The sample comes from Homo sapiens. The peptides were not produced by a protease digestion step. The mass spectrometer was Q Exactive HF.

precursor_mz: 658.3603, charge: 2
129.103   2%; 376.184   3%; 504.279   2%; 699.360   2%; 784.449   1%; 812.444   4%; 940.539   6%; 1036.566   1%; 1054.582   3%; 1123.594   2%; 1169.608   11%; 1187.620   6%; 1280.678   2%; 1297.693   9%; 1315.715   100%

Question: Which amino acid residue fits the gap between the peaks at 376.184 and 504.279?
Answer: The match is lysine (K): gap 128.095, residue mass 128.095.

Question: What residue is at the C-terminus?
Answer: Lysine (K)

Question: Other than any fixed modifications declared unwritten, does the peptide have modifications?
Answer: No modifications to list.

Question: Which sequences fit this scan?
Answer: RLYEHIKNDK (very strong)

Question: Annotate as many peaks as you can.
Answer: 1315.72 [precursor+] | 1169.61 [b9+] | 940.54 [b7+] | 812.44 [b6+] | 1054.58 [b8+] | 376.18 [y3+] | 129.10 [y1-H2O+] | 699.36 [b5+] | 504.28 [y4+] | 784.45 [a6+] | 1036.57 [b8-H2O+]

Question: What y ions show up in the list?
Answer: y3 and y4.